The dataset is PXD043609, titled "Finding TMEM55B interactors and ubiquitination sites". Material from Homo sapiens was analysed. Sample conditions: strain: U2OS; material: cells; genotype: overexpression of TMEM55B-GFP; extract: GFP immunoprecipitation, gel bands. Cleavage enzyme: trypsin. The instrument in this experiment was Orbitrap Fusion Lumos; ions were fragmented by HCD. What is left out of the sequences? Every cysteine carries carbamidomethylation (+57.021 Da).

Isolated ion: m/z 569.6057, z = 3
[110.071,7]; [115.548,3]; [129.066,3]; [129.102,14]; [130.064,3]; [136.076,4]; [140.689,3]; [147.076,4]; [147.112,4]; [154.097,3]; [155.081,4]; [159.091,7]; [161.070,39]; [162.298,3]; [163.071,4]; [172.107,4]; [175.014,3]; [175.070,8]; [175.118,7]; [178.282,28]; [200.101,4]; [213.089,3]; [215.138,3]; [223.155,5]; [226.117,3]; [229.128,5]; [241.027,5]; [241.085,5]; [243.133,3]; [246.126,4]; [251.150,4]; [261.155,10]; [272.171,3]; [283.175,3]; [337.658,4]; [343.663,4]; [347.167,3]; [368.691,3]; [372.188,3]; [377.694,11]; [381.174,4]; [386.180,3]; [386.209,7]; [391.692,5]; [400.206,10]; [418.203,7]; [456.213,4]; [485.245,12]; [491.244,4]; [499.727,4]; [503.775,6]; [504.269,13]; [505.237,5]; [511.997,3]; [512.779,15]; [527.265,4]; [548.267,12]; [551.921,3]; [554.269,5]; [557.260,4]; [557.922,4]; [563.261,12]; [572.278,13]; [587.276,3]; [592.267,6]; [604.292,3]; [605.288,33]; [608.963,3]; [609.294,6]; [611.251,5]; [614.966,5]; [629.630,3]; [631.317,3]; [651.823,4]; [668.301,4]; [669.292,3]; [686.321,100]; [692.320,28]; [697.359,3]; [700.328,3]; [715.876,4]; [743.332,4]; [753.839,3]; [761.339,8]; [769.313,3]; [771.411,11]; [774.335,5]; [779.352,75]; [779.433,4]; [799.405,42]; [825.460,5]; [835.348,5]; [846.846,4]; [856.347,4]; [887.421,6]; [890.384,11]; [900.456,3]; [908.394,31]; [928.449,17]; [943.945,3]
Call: NRDVSNLESSGGTENK
Chance of being right: 0.99
Also possible: none in contention
PTMs: none | Monoisotopic mass: 1705.7867 Da | Precursor mass error: +5.0 ppm | Intensity explained: 58% | Backbone bonds with an ion: 12 of 15 | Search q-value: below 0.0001 | Protein match: Protein dispatched homolog 1 (DISP1, Q96F81) | Location: 1419-1434 | Protein's organism: Homo sapiens | Neutral mass: 1705.795 Da | Residues the ladder does not order: N1-D3, T13-E14
Ion assignments: 129.102 -> y1-H2O; 147.076 -> internal SS-CO; 147.112 -> y1; 175.070 -> internal SS; 215.138 -> internal LE-CO; 243.133 -> internal LE; 246.126 -> y4++; 261.155 -> y2; 337.658 -> y7-H2O++; 343.663 -> b6++; 372.188 -> y3-H2O; 381.174 -> y8-H2O++; 386.180 -> b3; 391.692 -> b7-NH3++; 400.206 -> b7++; 456.213 -> b8-NH3++; 485.245 -> b4; 491.244 -> y4; 499.727 -> b9-NH3++; 548.267 -> y5; 554.269 -> b5-H2O; 572.278 -> b5; 587.276 -> y6-H2O; 605.288 -> y6; 669.292 -> b6-NH3; 686.321 -> b6; 692.320 -> y7; 761.339 -> y8-H2O; 771.411 -> a7; 779.352 -> y8; 799.405 -> b7; 890.384 -> y9-H2O; 900.456 -> a8; 908.394 -> y9; 928.449 -> b8